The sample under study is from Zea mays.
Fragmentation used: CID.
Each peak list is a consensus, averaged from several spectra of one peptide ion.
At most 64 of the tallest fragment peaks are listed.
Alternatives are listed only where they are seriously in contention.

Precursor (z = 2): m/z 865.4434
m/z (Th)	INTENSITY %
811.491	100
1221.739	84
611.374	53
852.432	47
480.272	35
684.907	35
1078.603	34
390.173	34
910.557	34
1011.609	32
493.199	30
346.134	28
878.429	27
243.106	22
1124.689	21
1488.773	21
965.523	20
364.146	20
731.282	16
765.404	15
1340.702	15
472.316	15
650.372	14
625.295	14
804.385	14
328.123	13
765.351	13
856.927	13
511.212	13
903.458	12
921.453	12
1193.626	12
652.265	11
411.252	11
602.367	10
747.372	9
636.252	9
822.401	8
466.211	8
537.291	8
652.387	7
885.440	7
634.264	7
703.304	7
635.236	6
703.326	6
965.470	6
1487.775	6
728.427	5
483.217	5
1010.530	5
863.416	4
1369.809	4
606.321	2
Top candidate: NQFFDLLSDIGFVSK
Match confidence: high
Other contenders: none
Modifications: none
Marked peaks:
y4	480.272
y5	537.291
y6	650.372
y7	765.404
y8	852.432
y9	965.523
y10	1078.603
y11	1193.626
y12	1340.702
y13	1487.775
b2	243.106
b3	390.173
b5	652.265
b6	765.351
b7	878.429
b8	965.470
b5-18	634.264
b5-17	635.236
parent-17^2	856.927